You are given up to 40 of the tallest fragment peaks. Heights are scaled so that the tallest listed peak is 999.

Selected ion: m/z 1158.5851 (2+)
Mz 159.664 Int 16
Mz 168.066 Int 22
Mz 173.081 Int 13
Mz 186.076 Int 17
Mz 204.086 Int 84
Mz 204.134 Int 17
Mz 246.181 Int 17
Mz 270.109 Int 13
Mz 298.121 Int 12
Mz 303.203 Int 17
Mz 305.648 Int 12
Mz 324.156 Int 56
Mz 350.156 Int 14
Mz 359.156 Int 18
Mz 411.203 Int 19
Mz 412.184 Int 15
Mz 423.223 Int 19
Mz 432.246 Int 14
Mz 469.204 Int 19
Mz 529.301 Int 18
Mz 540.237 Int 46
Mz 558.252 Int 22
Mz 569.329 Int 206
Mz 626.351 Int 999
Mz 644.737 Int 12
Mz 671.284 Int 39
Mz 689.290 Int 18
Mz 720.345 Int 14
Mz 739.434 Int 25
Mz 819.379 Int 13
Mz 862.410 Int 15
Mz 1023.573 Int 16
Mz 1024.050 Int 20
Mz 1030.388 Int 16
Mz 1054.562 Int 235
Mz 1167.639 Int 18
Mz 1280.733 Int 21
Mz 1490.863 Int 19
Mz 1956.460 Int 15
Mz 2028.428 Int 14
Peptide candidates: {"GTEAAGAMFLEAIPMSIPPEVK[Carbamidomethyl]": 0.30, "GTEAAGAMFLEAIPMSIPPE[Carbamidomethyl]VK": 0.10}
Measured neutral mass: 2315.156 Da
Fragment matches for the first candidate: y1 +K[Carbamidomethyl] 204.13, y2 +V 303.20, y3 +E 432.25, y4 +P 529.30, y5 +P 626.35, y6 +I 739.43, y9 +PMS 1054.56, y10 +I 1167.64, b4 359.16, b7 +AGA 558.25, b8 +M 689.29, b3-H2O 270.11, b5-H2O 412.18, b6-H2O 469.20, b7-H2O 540.24, b8-H2O 671.28, int PPE 324.16, int AMF 350.16, int PPEV 423.22

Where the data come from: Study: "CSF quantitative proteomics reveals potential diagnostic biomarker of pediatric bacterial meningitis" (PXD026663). In terms of species, the sample is from Homo sapiens. Conditions of this sample: material: cerebrospinal fluid. Proteins were cut into peptides with trypsin. Measured on Q Exactive. Charge deconvolution was applied to those fragments whose charge was readable.